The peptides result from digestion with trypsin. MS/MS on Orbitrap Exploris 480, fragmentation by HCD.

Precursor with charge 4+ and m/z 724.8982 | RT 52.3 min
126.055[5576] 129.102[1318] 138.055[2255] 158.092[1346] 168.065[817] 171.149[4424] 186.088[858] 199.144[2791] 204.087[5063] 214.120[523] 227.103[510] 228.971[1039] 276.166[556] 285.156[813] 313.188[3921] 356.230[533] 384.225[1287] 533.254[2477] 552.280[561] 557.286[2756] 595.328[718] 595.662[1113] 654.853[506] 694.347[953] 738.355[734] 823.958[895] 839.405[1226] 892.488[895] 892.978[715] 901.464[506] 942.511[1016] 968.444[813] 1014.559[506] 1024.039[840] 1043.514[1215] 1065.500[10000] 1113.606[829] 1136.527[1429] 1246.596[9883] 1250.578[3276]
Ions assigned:
557.286: y5
694.347: y6 +H
892.488: y8 +VV
823.958: y15²⁺
595.328: y16³⁺ +H
901.464: b9
1014.559: b10 +L
1113.606: b11 +V
158.092: y1-NH3
595.662: y16³⁺ isotope
Sequence: KGGTIEDSILVHGLVLDKEVVHPGMPR [0.90]
Chemical formula: C128H214N36O38S
Precursor mass error: -0.1 ppm
Bond coverage: 7 of 26
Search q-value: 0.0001